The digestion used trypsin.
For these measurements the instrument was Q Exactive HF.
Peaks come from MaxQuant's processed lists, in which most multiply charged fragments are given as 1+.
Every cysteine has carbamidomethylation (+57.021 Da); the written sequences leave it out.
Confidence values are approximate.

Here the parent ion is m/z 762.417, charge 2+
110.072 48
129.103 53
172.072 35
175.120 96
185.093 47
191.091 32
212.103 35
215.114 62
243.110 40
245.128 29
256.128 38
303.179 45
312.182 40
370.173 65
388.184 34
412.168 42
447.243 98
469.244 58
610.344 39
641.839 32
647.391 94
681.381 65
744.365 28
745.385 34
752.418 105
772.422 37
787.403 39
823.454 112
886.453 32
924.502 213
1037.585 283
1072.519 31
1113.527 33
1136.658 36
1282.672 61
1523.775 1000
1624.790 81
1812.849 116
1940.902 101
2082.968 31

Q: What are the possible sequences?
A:
1. GTQTVLTAAAAAGVHR (prob. 0.99)

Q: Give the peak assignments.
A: {"imm H": 110.072, "y1": 175.120, "y2": 312.182, "b4-H2O": 370.173, "b4": 388.184, "b5-H2O": 469.244, "y6": 610.344, "y7": 681.381, "y8": 752.418, "b8": 772.422, "y9": 823.454, "y10": 924.502, "y11": 1037.585, "y12": 1136.658}

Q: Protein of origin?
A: NAD dependent epimerase/dehydratase family protein (SRIMR7_13510, A0ABY3YZY6), residues 122 to 137.